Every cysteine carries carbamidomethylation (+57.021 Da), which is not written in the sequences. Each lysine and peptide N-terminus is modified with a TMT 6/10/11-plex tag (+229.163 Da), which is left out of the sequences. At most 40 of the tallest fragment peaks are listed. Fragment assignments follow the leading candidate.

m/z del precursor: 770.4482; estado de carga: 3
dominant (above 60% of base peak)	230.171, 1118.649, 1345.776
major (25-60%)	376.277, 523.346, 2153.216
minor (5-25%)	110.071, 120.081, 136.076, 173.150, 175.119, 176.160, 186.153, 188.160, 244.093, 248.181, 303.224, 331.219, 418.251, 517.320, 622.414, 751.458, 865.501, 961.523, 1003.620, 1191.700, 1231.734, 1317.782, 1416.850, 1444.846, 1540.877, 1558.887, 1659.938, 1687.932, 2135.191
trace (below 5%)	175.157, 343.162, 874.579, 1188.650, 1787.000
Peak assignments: 376.277 [y1 +K], 523.346 [y2 +F], 622.414 [y3 +V], 751.458 [y4 +E], 865.501 [y5 +N], 1191.700 [y8 +LNV], 331.219 [b1 +T], 418.251 [b2 +S], 517.320 [b3 +V], 874.579 [b4 +K], 1003.620 [b5 +E], 1118.649 [b6 +D], 1231.734 [b7 +L], 1345.776 [b8 +N], 1444.846 [b9 +V], 1558.887 [b10 +N], 1687.932 [b11 +E], 1787.000 [b12 +V], 1540.877 [b10-H2O], 303.224 [a1], 1317.782 [a8], 1416.850 [a9], 1659.938 [a11], 244.093 [internal-NE], 343.162 [internal-DLN], 120.081 [F immonium], 230.171 [intact tag]
Rank 1: TSVKEDLNVNEVFK, secure
PTMs: only the fixed ones; Matched intensity: 80%; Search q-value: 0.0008; Protein match: Ras-related protein Rab-23 (RAB23, Q9ULC3); Position in protein: 150-163; Taxon: Homo sapiens; Neutral mass: 2308.323 Da; Order not shown by the fragments: none

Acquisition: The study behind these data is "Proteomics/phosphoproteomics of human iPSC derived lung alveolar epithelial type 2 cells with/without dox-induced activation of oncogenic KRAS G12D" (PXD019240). Taxonomy: Homo sapiens. Protease for the digest: trypsin. Measurements were performed with Q Exactive HF-X as the instrument. Where isotope peaks gave a fragment's charge, it was converted to its singly charged m/z.